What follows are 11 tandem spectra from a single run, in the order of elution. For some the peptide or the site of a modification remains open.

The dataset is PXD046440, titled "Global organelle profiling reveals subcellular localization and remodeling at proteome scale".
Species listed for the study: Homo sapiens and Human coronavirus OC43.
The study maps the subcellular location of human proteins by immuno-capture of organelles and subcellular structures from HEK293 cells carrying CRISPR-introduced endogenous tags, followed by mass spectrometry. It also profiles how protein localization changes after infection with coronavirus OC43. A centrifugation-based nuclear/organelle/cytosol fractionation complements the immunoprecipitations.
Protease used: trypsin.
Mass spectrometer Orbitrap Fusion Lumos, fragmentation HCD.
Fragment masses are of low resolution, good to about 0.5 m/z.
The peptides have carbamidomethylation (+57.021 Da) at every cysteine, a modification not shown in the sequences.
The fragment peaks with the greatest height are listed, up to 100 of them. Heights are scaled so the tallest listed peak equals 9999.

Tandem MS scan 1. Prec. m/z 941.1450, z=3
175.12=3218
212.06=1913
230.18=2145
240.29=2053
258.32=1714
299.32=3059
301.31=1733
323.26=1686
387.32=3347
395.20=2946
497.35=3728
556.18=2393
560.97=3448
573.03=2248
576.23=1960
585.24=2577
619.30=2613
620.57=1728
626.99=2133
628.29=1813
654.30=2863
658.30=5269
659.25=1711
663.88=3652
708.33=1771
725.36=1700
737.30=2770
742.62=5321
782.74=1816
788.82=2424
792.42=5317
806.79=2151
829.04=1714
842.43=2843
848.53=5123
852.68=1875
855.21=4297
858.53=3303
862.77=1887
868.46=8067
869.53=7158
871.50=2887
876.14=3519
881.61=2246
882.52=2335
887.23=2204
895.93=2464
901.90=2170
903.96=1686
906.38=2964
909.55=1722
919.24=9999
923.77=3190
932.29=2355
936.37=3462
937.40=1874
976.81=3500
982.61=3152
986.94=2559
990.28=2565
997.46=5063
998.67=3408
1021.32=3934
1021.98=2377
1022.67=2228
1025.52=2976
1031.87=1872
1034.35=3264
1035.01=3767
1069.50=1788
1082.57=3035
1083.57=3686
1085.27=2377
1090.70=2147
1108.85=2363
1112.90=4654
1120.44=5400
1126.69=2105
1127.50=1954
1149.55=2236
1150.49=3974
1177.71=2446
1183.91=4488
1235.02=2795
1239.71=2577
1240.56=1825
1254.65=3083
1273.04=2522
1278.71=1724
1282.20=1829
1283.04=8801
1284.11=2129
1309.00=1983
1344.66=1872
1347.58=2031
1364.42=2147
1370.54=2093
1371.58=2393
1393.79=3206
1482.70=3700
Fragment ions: y1 = 175.12, a2 = 230.18, b11++ = 620.57, y5 = 658.30, y5 13C = 659.25, b7-NH3 = 737.30, y22+++ or y14++ = 855.21, y7 = 868.46, b17++ = 976.81, b9 = 982.61, y8 = 997.46, y17++ = 1034.35, y18++ = 1083.57, b11 = 1239.71, b11 13C = 1240.56, y10 = 1254.65, y22++ = 1282.20, y12 = 1482.70
Suggested sequence: KEPTQAVVEEQVLDKEEPLPEEQR with an M+1 precursor [0.90]
Modifications: none
Share of listed intensity explained: 21%
Protein's organism: Homo sapiens
Measured neutral mass: 2820.413 Da (M+1 peak)

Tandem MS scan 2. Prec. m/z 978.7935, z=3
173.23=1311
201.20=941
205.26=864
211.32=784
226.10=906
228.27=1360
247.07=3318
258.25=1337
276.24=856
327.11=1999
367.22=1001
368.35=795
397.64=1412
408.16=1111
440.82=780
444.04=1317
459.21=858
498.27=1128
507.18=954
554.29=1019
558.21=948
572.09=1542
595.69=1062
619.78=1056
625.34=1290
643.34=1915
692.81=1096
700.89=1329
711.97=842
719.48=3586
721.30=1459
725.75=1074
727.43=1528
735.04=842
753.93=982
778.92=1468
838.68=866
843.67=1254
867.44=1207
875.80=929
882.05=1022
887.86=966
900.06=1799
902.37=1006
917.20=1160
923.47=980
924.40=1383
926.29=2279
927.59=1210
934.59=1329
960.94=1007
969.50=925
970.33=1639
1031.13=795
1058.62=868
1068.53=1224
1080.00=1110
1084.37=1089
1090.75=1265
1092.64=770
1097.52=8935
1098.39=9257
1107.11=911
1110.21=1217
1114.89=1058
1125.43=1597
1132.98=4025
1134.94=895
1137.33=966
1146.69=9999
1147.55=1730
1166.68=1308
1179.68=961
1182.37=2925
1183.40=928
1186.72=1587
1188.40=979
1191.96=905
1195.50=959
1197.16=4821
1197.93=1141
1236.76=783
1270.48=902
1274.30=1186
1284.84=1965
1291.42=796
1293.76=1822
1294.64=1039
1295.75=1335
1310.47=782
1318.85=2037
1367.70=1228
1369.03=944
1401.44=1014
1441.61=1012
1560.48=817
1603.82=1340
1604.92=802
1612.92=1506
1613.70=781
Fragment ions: a2 or b4++ = 173.23, b2 = 201.20, b3 = 258.25, b4-H2O = 327.11, b6-H2O = 554.29, b7-H2O = 625.34, b7 = 643.34, y9 = 719.48, y12 = 1068.53, y23++ = 1098.39, y25-H3PO4++ = 1132.98, y24++ = 1146.69, y25++ = 1182.37, y26-H3PO4++ = 1197.16, b26++ = 1236.76, y27++ = 1295.75, y29-H3PO4++ = 1318.85, y29++ = 1367.70
Suggested sequence: SLGSVQAPSYGARPVSS(+79.97)AASVYAGAGGSGSR [0.40]; else SLGSVQAPSYGARPVS(+79.97)SAASVYAGAGGSGSR [0.30]; else SLGSVQAPSYGARPVSSAAS(+79.97)VYAGAGGSGSR [0.10]
Measured neutral mass: 2933.359 Da

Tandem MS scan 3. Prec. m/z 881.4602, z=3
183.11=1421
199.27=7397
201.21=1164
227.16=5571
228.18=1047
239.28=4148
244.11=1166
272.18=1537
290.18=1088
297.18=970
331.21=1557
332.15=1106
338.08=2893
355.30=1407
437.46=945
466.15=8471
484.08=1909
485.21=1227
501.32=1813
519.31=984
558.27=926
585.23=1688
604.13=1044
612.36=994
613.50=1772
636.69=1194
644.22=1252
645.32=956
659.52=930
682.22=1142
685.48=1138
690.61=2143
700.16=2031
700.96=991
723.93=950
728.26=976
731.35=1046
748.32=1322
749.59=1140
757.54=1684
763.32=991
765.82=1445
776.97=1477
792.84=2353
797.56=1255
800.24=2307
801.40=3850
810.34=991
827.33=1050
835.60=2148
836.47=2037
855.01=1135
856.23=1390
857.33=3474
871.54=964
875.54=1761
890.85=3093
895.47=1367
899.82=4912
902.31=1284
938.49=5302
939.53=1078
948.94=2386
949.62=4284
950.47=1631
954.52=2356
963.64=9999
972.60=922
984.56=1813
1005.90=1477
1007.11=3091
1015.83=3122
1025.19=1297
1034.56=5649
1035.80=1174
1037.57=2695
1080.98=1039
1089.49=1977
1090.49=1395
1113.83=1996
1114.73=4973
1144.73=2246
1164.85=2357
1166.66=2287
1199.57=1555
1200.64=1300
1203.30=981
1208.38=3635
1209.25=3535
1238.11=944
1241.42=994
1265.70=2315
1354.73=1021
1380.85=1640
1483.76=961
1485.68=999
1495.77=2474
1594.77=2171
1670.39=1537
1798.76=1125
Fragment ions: a2 = 199.27, b2 = 227.16, y2 = 244.11, y3 = 331.21, y6 = 644.22, y15++ = 835.60, prec-H2O+++ = 875.54, y16++ = 899.82, y17++ = 949.62, y9 = 984.56, y18++ = 1005.90, y19++ = 1034.56, y20++ = 1114.73, y22++ = 1208.38, y12 = 1354.73, y13 = 1483.76, y16 = 1798.76
Suggested sequence: LLSTCGLVQ(+0.98)SVELQEKPDLAESPK [0.75]; else LLSTCGLVQSVELQEKPDLAESPK with an M+1 precursor [0.05]; else LLSTCGLVQSVELQ(+0.98)EKPDLAESPK [0.05]
Protein's organism: Homo sapiens
Measured neutral mass: 2641.359 Da

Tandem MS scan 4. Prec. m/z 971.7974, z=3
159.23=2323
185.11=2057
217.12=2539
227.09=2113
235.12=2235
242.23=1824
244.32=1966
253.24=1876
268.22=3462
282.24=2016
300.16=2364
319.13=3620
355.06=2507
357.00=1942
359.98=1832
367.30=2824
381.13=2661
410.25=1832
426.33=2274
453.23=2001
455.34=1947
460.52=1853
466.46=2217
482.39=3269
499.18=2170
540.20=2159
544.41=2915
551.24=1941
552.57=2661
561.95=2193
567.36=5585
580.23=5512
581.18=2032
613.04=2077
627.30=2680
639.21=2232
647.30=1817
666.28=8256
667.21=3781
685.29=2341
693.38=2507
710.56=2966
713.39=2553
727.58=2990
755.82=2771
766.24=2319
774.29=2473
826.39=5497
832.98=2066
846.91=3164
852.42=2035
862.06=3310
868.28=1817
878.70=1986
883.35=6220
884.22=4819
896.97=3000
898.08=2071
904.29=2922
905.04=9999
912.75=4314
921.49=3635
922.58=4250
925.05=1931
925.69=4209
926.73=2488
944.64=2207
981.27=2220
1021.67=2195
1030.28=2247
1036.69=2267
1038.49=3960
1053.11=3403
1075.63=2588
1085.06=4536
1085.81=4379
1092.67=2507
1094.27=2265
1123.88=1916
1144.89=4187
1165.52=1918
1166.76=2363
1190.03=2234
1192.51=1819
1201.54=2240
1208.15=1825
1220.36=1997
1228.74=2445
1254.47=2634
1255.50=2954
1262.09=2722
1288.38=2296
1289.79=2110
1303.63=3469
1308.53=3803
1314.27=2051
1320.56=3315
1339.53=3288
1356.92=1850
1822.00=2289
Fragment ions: b2 = 185.11, b3 = 300.16, y3 = 319.13, b6 = 567.36, y5 = 580.23, y5 13C = 581.18, b7 = 666.28, b7 13C = 667.21, y9 = 1038.49, y20++ = 1075.63, y21++ = 1123.88, y11 = 1254.47, y17 = 1822.00
Suggested sequence: SPDPGIVPQEAPVGNSLSELSEENFDGK with an M+1 precursor [0.80]; else SPDPGIVPQ(+0.98)EAPVGNSLSELSEENFDGK [0.05]
Protein's organism: Homo sapiens
Measured neutral mass: 2912.370 Da (M+1 peak)

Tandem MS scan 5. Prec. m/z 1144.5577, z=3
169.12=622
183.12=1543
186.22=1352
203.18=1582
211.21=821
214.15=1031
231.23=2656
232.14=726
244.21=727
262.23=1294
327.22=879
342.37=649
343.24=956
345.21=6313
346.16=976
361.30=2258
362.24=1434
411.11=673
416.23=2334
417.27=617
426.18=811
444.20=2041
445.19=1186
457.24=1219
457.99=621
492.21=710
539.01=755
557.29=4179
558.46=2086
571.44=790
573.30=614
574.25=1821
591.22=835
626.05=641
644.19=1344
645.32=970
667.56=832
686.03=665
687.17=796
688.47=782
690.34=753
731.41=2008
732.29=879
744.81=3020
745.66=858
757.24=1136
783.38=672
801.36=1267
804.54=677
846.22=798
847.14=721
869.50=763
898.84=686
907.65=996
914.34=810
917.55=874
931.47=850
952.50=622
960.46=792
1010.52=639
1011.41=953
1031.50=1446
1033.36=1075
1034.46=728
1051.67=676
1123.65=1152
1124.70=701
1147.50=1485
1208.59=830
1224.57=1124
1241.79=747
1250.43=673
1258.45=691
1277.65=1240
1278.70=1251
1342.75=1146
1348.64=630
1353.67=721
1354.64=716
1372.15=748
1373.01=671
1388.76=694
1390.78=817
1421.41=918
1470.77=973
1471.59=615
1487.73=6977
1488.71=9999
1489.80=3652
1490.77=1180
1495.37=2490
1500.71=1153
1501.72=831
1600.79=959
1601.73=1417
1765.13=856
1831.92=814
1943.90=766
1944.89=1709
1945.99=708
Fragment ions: a2 = 203.18, b2 = 231.23, y2-H2O = 244.21, y2 = 262.23, b3-H2O = 327.22, y3-H2O = 343.24, b3 = 345.21, y3 = 361.30, a4 = 416.23, b4-H2O = 426.18, b4 = 444.20, y5 = 557.29, b5-H2O = 573.30, b5-NH3 or y11++ = 574.25, b5 = 591.22, y6 = 644.19, b6 = 690.34, y7 = 731.41, y7 13C = 732.29, y14++ = 744.81, y15++ or y22+++ = 801.36, y9 = 917.55, y19-H2O++ = 1010.52, b9 = 1031.50, y11 = 1147.50, b22++ = 1258.45, y12 = 1278.70, y26++ = 1421.41, y14-H2O = 1470.77, y14 = 1488.71, y14 13C = 1489.80, y15 = 1601.73, b17 = 1943.90
Suggested sequence: TENVFVDEPLIHATTYIPLMDN(+0.98)ADSSPVVDK [0.85]
Modifications: deamidation on N22
Precursor error: +0.7 ppm
Share of listed intensity explained: 48%
Protein's organism: Homo sapiens
Measured neutral mass: 3430.651 Da

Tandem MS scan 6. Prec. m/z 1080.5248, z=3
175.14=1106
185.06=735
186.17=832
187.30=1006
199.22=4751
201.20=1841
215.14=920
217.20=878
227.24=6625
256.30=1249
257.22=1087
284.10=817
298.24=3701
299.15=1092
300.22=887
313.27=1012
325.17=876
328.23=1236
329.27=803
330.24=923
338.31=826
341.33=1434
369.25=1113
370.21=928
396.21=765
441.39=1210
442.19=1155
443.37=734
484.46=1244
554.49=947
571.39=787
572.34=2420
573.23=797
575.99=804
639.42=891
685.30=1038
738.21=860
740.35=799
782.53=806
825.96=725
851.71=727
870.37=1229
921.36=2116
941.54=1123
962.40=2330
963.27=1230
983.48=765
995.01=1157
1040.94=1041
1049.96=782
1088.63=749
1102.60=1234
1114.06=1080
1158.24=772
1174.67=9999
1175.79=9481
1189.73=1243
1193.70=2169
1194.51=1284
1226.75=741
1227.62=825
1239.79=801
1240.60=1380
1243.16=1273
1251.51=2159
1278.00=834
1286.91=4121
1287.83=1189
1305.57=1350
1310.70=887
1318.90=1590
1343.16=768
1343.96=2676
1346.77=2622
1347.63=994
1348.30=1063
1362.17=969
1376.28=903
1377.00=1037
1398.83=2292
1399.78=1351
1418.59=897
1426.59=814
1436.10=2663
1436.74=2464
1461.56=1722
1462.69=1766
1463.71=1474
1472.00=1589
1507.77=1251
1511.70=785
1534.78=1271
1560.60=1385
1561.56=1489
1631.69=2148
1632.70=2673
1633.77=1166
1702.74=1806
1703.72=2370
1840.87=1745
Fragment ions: y1 = 175.14, a2 = 199.22, b2 = 227.24, b3 = 298.24, y2 = 338.31, a4 = 341.33, b4 = 369.25, y4 = 572.34, y4 13C = 573.23, y5 = 685.30, y22++ = 1251.51, y23++ = 1286.91, y24++ = 1343.96, y11 = 1347.63, y25-H2O++ = 1398.83, y26++ = 1436.10, y12 = 1462.69, y12 13C = 1463.71, y27++ = 1472.00, y14 = 1632.70, y14 13C = 1633.77, y15 = 1703.72, y16 = 1840.87
Suggested sequence: LLAAGQLADALSQFHAAVDGDPDN(+0.98)YIAYYR [0.35]; else LLAAGQLADALSQ(+0.98)FHAAVDGDPDNYIAYYR [0.20]
Measured neutral mass: 3238.553 Da

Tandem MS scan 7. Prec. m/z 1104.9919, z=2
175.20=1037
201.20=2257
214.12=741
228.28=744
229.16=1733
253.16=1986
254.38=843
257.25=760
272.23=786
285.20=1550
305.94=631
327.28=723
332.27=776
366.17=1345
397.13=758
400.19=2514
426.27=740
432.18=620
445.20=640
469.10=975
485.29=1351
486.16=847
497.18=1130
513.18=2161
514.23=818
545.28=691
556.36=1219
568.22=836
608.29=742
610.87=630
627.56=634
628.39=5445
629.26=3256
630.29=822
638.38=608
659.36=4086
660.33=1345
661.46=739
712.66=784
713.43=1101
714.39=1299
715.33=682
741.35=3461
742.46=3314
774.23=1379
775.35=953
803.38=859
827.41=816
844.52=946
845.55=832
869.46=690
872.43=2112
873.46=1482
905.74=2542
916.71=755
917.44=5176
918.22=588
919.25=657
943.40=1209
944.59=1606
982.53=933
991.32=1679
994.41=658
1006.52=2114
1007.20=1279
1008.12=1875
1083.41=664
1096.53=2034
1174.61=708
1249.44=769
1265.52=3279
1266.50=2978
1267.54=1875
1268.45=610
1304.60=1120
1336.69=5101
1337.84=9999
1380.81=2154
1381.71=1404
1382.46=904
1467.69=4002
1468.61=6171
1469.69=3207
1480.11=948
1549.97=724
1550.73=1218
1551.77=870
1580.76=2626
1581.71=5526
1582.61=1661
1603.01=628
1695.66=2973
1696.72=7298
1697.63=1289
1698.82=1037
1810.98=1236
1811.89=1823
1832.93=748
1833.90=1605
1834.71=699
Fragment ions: y1 = 175.20, a2 = 201.20, b2 = 229.16, y3 = 432.18, a4 = 485.29, b4 = 513.18, b4 13C = 514.23, y4 = 545.28, b5 = 628.39, y5 = 659.36, y5 13C = 660.33, a6 = 713.43, b6 = 741.35, y6 = 774.23, a7 = 844.52, b7 = 872.43, b7 13C = 873.46, b8 = 943.40, y8 = 1006.52, a10 = 1174.61, y10 = 1265.52, y10 13C = 1266.50, y11 = 1336.69, y12 = 1467.69, y13 = 1580.76, y14 = 1695.66, y15 = 1832.93
Suggested sequence: DIFHDLMACVTMDNLQER with an M+1 precursor [0.35]; else DIFHDLMACVTMDN(+0.98)LQER [0.05]
Measured neutral mass: 2207.969 Da (M+1 peak)

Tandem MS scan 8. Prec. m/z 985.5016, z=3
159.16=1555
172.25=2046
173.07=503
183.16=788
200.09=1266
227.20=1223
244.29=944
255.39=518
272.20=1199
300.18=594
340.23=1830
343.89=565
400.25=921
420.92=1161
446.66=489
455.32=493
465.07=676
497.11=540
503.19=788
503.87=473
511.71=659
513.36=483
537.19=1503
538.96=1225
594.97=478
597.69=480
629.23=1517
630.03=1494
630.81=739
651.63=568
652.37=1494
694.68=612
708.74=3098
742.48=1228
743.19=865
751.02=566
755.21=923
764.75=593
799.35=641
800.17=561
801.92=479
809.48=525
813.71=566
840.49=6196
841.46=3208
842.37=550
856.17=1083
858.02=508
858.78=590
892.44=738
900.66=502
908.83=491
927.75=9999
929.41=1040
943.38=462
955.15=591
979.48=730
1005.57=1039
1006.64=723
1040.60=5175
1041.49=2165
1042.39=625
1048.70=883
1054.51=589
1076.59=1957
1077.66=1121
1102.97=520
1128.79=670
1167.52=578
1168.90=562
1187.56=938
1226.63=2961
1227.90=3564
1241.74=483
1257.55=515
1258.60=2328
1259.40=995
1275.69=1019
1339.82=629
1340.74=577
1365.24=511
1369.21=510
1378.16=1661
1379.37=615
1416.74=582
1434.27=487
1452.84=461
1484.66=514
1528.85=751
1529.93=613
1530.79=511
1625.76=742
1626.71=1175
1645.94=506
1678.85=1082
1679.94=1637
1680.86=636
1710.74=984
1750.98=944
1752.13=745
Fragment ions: imm(W) = 159.16, y3++ or a2 = 172.25, b2-NH3 = 183.16, b2 = 200.09, y2 = 272.20, y4 = 400.25, y8++ = 420.92, y8 = 840.49, y9 = 927.75, y10 = 1040.60, y10 13C = 1041.49, b11-NH3 = 1187.56, y11 = 1226.63, b12-H2O = 1257.55, b12-NH3 = 1258.60, b12 = 1275.69, y12 = 1339.82, y12 13C = 1340.74, y25++ = 1378.16, y13 = 1452.84, b14-NH3 = 1484.66, y15 = 1678.85
Suggested sequence: QAPGNEDELHLAPELLWLSPLTEGAPR with an M+1 precursor [0.45]; else QAPGN(+0.98)EDELHLAPELLWLSPLTEGAPR [0.30]; else Q(+0.98)APGNEDELHLAPELLWLSPLTEGAPR [0.10]
Protein's organism: Homo sapiens
Measured neutral mass: 2953.483 Da (M+1 peak)

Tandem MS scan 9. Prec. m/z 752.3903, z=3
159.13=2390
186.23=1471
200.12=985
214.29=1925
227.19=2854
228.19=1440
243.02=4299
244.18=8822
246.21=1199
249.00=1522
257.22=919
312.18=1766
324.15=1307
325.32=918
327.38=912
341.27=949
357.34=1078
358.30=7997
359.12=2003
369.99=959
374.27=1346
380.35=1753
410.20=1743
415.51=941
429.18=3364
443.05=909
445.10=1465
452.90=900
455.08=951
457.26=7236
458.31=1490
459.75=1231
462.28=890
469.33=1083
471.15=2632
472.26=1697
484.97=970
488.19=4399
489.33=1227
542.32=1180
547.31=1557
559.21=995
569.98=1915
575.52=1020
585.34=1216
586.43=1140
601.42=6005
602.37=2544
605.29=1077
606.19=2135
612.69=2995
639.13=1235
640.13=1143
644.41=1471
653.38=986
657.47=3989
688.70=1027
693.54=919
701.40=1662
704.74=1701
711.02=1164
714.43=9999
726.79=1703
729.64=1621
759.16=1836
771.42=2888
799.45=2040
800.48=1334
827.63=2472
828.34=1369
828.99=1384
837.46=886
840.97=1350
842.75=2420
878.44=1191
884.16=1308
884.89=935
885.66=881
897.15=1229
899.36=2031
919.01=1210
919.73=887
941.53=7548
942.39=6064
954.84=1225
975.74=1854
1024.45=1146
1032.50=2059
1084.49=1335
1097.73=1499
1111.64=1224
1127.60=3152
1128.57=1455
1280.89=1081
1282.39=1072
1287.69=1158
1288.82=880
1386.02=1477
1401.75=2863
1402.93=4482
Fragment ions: imm(W) = 159.13, b2 = 244.18, y2 = 246.21, b3 = 358.30, b3 13C = 359.12, y3 = 374.27, b4 = 457.26, b4 13C = 458.31, y4 = 488.19, y4 13C = 489.33, y5 = 601.42, y5 13C = 602.37, y10++ = 644.41, b6 or b11++ = 657.47, y11++ = 701.40, y6 or b12++ = 714.43, y13++ = 799.45, y7 or b14++ = 827.63, b15++ = 884.16, y8 = 941.53, b10 or y9 = 1127.60, y10 = 1287.69, y10 13C = 1288.82, y11 = 1401.75
Suggested sequence: DQNVLSPVNCWNLLLNQVK with an M+1 precursor [0.85]
Modifications: only the fixed ones
Share of listed intensity explained: 42%
Measured neutral mass: 2254.149 Da (M+1 peak)

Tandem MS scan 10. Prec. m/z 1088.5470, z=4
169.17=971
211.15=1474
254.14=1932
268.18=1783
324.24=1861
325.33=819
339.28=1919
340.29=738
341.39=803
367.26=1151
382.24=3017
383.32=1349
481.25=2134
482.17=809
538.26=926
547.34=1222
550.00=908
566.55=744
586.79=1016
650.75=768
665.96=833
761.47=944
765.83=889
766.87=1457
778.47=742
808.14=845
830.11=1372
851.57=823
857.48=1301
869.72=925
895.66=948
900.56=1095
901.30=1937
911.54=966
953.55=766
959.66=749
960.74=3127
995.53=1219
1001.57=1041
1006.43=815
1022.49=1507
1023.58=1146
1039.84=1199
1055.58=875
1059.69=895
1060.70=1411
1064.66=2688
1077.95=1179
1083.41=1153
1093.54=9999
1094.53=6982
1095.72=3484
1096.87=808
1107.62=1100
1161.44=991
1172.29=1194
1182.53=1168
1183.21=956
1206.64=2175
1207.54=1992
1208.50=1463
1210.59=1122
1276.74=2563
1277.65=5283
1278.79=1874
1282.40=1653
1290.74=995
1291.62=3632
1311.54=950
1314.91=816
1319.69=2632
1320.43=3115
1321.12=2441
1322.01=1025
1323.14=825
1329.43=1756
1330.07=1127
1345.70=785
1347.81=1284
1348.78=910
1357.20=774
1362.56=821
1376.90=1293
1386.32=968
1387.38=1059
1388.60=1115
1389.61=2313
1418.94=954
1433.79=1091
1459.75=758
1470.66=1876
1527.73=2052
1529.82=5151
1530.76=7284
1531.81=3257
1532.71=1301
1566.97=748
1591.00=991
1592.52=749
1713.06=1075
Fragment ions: a2 = 169.17, b3 = 254.14, b4 = 367.26, b5 = 481.25, b5 13C = 482.17, y4 = 538.26, y13++ = 765.83, y14++ = 830.11, b16++ = 900.56, b9 = 911.54, b18++ = 1022.49, b21++ = 1182.53, y10 = 1207.54, y10 13C = 1208.50, y22++ = 1276.74, y23++ or y11 = 1320.43, y24++ = 1388.60, y12 = 1433.79, b26++ = 1459.75, y25++ = 1470.66, y13 = 1530.76, y13 13C = 1531.81, y27++ = 1591.00
Suggested sequence: VPGINPSFVFLQLYHSPFFGDESNKPILLPN(+0.98)ESQSFER [0.40]; else VPGINPSFVFLQLYHSPFFGDESNKPILLPNESQ(+0.98)SFER [0.20]; else VPGINPSFVFLQLYHSPFFGDESN(+0.98)KPILLPNESQSFER [0.10]
Measured neutral mass: 4350.159 Da

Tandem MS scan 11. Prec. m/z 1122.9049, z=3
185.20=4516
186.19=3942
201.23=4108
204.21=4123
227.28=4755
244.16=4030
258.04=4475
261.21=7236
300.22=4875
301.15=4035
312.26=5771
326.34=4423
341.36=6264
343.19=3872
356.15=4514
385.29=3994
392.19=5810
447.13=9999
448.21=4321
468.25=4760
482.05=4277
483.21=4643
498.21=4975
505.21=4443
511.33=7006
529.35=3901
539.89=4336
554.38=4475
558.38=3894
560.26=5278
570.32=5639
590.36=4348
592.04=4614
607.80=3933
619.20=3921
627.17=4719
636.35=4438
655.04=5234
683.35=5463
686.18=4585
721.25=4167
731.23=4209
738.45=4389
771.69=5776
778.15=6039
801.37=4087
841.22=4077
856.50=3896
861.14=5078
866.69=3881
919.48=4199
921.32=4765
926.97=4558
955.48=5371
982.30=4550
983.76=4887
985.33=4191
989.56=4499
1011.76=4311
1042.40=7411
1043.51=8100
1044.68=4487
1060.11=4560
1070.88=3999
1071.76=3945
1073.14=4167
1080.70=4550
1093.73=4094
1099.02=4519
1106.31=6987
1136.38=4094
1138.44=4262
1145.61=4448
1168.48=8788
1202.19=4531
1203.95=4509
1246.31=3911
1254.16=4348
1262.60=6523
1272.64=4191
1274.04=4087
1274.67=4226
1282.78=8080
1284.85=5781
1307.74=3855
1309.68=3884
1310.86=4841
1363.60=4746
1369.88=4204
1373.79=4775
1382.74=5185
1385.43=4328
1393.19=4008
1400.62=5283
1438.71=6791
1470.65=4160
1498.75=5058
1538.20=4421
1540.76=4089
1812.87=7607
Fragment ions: a2 = 185.20, y2 = 261.21, b3 = 326.34, y3 = 447.13, b5 = 511.33, y4 = 560.26, b7 = 683.35, b16++ = 778.15, y21++ = 1106.31, y9 = 1136.38, y11 = 1382.74, y27++ = 1393.19, y13 = 1540.76, y17 = 1812.87
Suggested sequence: VILNAATLTGAMDVALGSGATGVFTN(+0.98)SSWLWNK [0.45]; else VILNAATLTGAMDVALGSGATGVFTNSSWLWNK with an M+1 precursor [0.05]
Measured neutral mass: 3365.693 Da